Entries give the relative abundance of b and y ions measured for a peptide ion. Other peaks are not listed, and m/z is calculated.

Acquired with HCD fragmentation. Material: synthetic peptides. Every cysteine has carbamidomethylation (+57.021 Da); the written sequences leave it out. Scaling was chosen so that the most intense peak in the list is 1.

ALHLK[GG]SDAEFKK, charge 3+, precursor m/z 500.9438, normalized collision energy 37
147.113=0.36(y1) 185.128=0.10(b2) 275.208=0.36(y2)
311.682=0.11(y5++) 322.187=1.00(b3) 422.276=0.45(y3)
435.271=0.30(b4) 533.780=0.05(y8++) 551.319=0.26(y4)
590.322=0.03(y9++) 622.356=0.44(y5) 658.852=0.19(y10++)
677.409=0.04(b5) 737.383=0.21(y6) 824.415=0.38(y7)
1066.553=0.10(y8) 1179.637=0.03(y9)

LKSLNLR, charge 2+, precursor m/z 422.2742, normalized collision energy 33
175.119=0.12(y1) 242.186=0.04(b2) 288.203=0.02(y2)
329.218=0.02(b3) 365.732=0.09(y6++) 402.246=0.04(y3)
515.330=0.10(y4) 602.362=1.00(y5) 730.457=0.12(y6)

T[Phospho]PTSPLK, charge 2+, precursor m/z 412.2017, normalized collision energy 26
147.113=0.94(y1) 260.197=0.10(y2) 279.074=0.03(b2)
321.695=1.00(y6++) 357.250=0.77(y3) 444.282=0.30(y4)
545.329=0.55(y5) 642.382=0.91(y6)

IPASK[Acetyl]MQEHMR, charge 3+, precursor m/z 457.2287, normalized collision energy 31
175.119=0.22(y1) 211.144=0.07(b2) 222.113=0.10(y3++)
306.159=0.25(y2) 416.184=0.07(y6++) 443.218=0.40(y3)
501.236=0.27(y7++) 544.752=0.87(y8++) 572.261=0.43(y4)
580.271=1.00(y9++) 628.797=0.67(y10++) 700.320=0.46(y5)
831.360=0.75(y6) 1001.466=0.13(y7) 1088.498=0.30(y8)
1159.535=0.13(y9)

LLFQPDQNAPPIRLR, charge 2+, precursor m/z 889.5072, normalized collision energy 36
175.119=0.31(y1) 227.175=0.55(b2) 288.203=0.05(y2)
374.244=0.15(b3) 411.769=0.01(y7++) 444.304=0.01(y3)
468.791=0.02(y8++) 502.302=0.05(b4) 532.820=1.00(y9++)
638.860=0.37(y11++) 654.441=0.04(y5) 702.889=0.11(y12++)
714.382=0.01(b6) 751.494=0.27(y6) 776.423=0.14(y13++)
822.531=0.09(y7) 832.965=0.08(y14++) 936.574=0.05(y8)
1027.521=0.02(b9) 1064.632=0.14(y9) 1276.712=0.22(y11)

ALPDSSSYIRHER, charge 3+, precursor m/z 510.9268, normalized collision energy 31
175.119=0.06(y1) 185.128=0.09(b2) 441.220=0.02(y3)
480.754=0.02(y7++) 524.270=0.04(y8++) 567.786=0.48(y9++)
625.300=0.50(y10++) 673.826=1.00(y11++)

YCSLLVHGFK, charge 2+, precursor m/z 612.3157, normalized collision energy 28
147.113=0.05(y1) 294.181=0.01(y2) 324.101=0.34(b2)
351.203=0.17(y3) 411.133=0.10(b3) 450.769=0.03(y8++)
488.262=0.19(y4) 524.217=0.03(b4) 530.784=0.24(y9++)
587.330=0.20(y5) 637.301=0.02(b5) 700.414=0.23(y6)
813.498=0.18(y7) 873.429=0.04(b7) 900.530=1.00(y8)
930.450=0.01(b8) 1060.561=0.17(y9) 1077.519=0.04(b9)

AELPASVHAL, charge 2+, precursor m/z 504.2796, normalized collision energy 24
132.102=0.01(y1) 201.087=0.49(b2) 314.171=0.24(b3)
340.198=0.04(y3) 347.698=0.45(y7++) 404.240=0.34(y8++)
439.266=0.01(y4) 526.298=0.03(y5) 597.336=0.04(y6)
694.388=1.00(y7) 807.472=0.14(y8)

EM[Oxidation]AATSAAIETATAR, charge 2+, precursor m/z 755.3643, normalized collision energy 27
175.119=0.04(y1) 246.156=0.05(y2) 277.085=0.31(b2)
347.204=0.10(y3) 348.122=0.26(b3) 418.241=0.11(y4)
419.159=0.18(b4) 519.289=0.21(y5) 520.207=0.06(b5)
546.288=0.01(y11++) 607.239=0.02(b6) 648.331=0.52(y6)
678.276=0.04(b7) 690.843=0.02(y14++) 749.313=0.05(b8)
761.415=0.49(y7) 832.452=0.79(y8) 862.398=0.02(b9)
903.489=0.53(y9) 990.521=0.92(y10) 1091.569=1.00(y11)
1162.606=0.36(y12) 1233.643=0.55(y13)

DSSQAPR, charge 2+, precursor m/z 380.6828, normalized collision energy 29
175.119=0.57(y1) 203.066=0.15(b2) 272.172=0.42(y2)
343.209=1.00(y3) 471.267=0.51(y4) 558.299=0.91(y5)

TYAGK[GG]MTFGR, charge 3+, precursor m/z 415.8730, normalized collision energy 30
175.119=0.14(y1) 190.108=0.01(y3++) 232.140=0.26(y2)
265.118=0.29(b2) 306.152=0.01(y5++) 336.155=0.05(b3)
379.209=0.46(y3) 427.221=0.18(y6++) 455.732=0.08(y7++)
480.257=0.89(y4) 491.250=0.09(y8++) 611.297=1.00(y5)
635.315=0.02(b5) 853.435=0.08(y6) 910.456=0.09(y7)
981.493=0.02(y8)